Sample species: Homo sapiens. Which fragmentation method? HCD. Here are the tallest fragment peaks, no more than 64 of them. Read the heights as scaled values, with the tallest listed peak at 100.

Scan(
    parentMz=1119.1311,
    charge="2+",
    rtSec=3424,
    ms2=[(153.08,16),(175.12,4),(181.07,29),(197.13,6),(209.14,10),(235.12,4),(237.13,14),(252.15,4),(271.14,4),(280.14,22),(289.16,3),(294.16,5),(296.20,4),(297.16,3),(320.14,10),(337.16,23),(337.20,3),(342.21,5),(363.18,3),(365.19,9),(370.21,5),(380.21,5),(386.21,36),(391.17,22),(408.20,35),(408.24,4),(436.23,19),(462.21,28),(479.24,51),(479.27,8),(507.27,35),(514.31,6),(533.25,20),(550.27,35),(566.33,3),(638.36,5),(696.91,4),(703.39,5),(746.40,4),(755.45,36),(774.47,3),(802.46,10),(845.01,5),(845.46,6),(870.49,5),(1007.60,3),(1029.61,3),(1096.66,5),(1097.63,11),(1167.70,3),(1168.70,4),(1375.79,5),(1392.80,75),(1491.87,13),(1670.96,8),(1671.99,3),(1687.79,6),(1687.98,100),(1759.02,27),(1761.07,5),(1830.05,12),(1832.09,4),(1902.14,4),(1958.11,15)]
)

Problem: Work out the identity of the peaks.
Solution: [(153.08, "a1"), (175.12, "y1"), (181.07, "b1"), (197.13, "internal-PV"), (252.15, "a2"), (271.14, "internal-GAAA"), (280.14, "b2"), (289.16, "y3"), (296.20, "internal-PVV"), (297.16, "internal-PQA"), (337.16, "b3"), (380.21, "a4"), (386.21, "y4"), (408.20, "b4"), (479.24, "b5"), (514.31, "y5"), (550.27, "b6"), (746.40, "b8"), (755.45, "y7"), (845.46, "b9"), (1392.80, "y13"), (1491.87, "y14"), (1670.96, "y16-NH3"), (1687.98, "y16"), (1759.02, "y17"), (1830.05, "y18"), (1958.11, "y20")]

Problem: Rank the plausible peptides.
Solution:
1. (+43.01)-HVGAAAPVVPQALIDQLKPGGR	0.99

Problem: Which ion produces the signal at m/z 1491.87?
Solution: The peak at m/z 1491.87 is the ion y14, which here means the last 14 residues (VPQALIDQLKPGGR), charge 1+.

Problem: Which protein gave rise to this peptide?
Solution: Protein-L-isoaspartate(D-aspartate) O-methyltransferase (PCMT1, P22061), residues 157 to 178.

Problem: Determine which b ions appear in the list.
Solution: b1, b2, b3, b4, b5, b6, b8 and b9.